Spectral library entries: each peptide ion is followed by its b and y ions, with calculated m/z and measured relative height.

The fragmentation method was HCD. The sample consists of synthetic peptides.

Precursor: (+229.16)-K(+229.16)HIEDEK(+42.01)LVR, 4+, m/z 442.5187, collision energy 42
175.1190	400	y1
242.1672	50	b2^3
274.1874	340	y2
279.1921	10	y4^2
294.2177	250	b1^2
322.8761	10	b4^3
361.2184	30	b5^3
362.7471	999	b2^2
387.2714	430	y3
419.2892	130	b3^2
483.8105	90	b4^2
541.3240	240	b5^2
557.3770	100	y4
587.4281	70	b1
605.8452	50	b6^2
686.4196	30	y5
724.4870	10	b2
801.4465	30	y6
930.4891	10	y7

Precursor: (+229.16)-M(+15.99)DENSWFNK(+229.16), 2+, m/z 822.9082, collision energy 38
376.2757	949	y1
377.2056	140	b1
490.3187	999	y2
492.2325	130	b2
621.2751	60	b3
637.3871	879	y3
735.3181	70	b4
822.3501	70	b5
823.4664	490	y4
910.4984	290	y5
1008.4294	30	b6
1024.5414	200	y6
1153.5840	220	y7
1268.6108	180	y8

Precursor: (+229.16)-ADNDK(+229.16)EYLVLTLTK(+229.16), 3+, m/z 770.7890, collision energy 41
301.2073	150	b1
376.2757	509	y1
416.2343	410	b2
477.3234	579	y2
501.7847	120	b5^2
530.2772	90	b3
566.3060	789	b6^2
590.4075	350	y3
645.3041	579	b4
647.8376	999	b7^2
691.4551	460	y4
704.3796	949	b8^2
753.9139	490	b9^2
804.5392	380	y5
810.4559	150	b10^2
833.5314	100	y10^2
860.9797	50	b11^2
891.0449	10	y11^2
903.6076	180	y6
948.0663	30	y12^2
1002.5620	20	b5
1016.6917	70	y7
1131.6046	60	b6
1179.7550	40	y8
1294.6680	60	b7
1308.7976	20	y9
1407.7521	50	b8
1506.8204	20	b9

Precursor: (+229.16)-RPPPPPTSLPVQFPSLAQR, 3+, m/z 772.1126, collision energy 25
571.8195	500	y10^2
586.8531	999	b9^2
671.3835	250	y6
748.9430	250	b12^2
822.4772	250	b13^2
1142.6317	749	y10
1172.6989	250	b9

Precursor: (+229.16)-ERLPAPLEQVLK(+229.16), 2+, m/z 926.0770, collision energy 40
359.2128	270	b1
376.2757	999	y1
447.2740	50	b6^2
489.3598	659	y2
503.8160	70	b7^2
515.3139	789	b2
528.3367	30	y7^2
568.3373	300	b8^2
588.4282	250	y3
612.3817	110	y9^2
628.3979	150	b3
632.3666	380	b9^2
681.9008	80	b10^2
716.4868	210	y4
725.4507	30	b4
738.4428	40	b11^2
746.9742	140	y11^2
796.4879	150	b5
845.5294	150	y5
893.5406	30	b6
958.6135	50	y6
1006.6247	70	b7
1055.6663	400	y7
1126.7034	60	y8
1135.6672	529	b8
1223.7561	350	y9
1263.7258	160	b9
1336.8402	140	y10
1362.7943	90	b10
1475.8783	110	b11
1492.9413	60	y11

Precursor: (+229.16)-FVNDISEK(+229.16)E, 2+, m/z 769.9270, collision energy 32
377.2386	370	b1
476.3070	250	b2
505.3183	280	y2
590.3500	110	b3
634.3609	120	y3
696.4004	310	b8^2
705.3769	999	b4
721.3929	420	y4
818.4610	210	b5
834.4770	629	y5
905.4930	80	b6
949.5040	180	y6
1034.5356	330	b7
1063.5469	440	y7
1162.6154	440	y8

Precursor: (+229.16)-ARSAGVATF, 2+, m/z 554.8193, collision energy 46
166.0863	999	y1
267.1339	380	y2
301.2073	190	b1
308.1924	48	b4^2
336.7032	833	b5^2
386.2374	428	b6^2
421.7559	190	b7^2
457.3084	119	b2
472.2798	48	b8^2
544.3405	48	b3
615.3776	143	b4
672.3990	714	b5
771.4675	428	b6
842.5046	95	b7

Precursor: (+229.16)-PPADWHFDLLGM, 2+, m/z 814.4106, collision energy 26
320.1638	10	y3
467.2426	90	b6^2
540.7769	90	b7^2
598.2903	529	b8^2
610.3398	160	b4
654.8323	999	b9^2
695.3433	20	y6
711.3744	559	b10^2
739.8851	290	b11^2
796.4191	30	b5
832.4022	20	y7
933.4780	60	b6
1018.4815	40	y8
1080.5464	20	b7
1195.5734	10	b8

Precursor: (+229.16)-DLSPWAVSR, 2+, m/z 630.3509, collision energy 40
175.1190	769	y1
262.1510	160	y2
345.1971	929	b1
358.1979	20	y6^2
361.2194	70	y3
432.2565	100	y4
458.2812	350	b2
545.3132	999	b3
618.3358	60	y5
642.3660	50	b4
715.3886	400	y6
802.4206	270	y7
828.4453	400	b5
899.4824	500	b6
915.5047	689	y8
998.5508	100	b7
1085.5829	100	b8

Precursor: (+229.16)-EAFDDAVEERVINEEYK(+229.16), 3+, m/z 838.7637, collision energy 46
359.2128	999	b1
376.2757	450	y1
430.2499	480	b2
539.3391	290	y2
577.3184	180	b3
640.3640	20	y8^2
668.3817	120	y3
692.3453	310	b4
704.8853	30	y9^2
797.4243	80	y4
807.3722	819	b5
854.4594	20	y12^2
878.4093	410	b6
911.4672	110	y5
977.4777	120	b7
1024.5513	40	y6
1078.5391	20	y16^2
1123.6196	40	y7
1235.5630	40	b9

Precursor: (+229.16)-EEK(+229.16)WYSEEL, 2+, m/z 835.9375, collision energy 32
132.1019	20	y1
261.1445	10	y2
359.2128	140	b1
477.2191	20	y4
488.2554	150	b2
516.2999	280	b4^2
597.8316	539	b5^2
641.3476	330	b6^2
705.8689	779	b7^2
770.3902	999	b8^2
845.5133	70	b3
1031.5927	40	b4
1183.6196	70	y7
1194.6559	50	b5
1312.6622	50	y8
1410.7306	10	b7

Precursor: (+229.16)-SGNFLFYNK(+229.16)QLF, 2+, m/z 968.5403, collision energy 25
317.2022	80	b1
374.2237	40	b2
488.2666	90	b3
635.3350	150	b4
748.4191	190	b5
764.4868	70	y4
765.4294	230	b9^2
829.4587	689	b10^2
878.5297	120	y5
886.0008	999	b11^2
895.4875	200	b6
1041.5930	180	y6
1058.5509	120	b7
1172.5938	40	b8
1188.6615	180	y7
1301.7455	90	y8

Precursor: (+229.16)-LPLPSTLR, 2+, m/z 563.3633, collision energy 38
175.1190	450	y1
287.1714	20	y5^2
288.2030	50	y2
343.2543	999	b1
389.2507	20	y3
440.3070	60	b2
476.2827	20	y4
553.3911	370	b3
573.3355	180	y5
686.4196	30	y6
737.4759	50	b5
783.4723	949	y7
838.5236	80	b6
951.6076	40	b7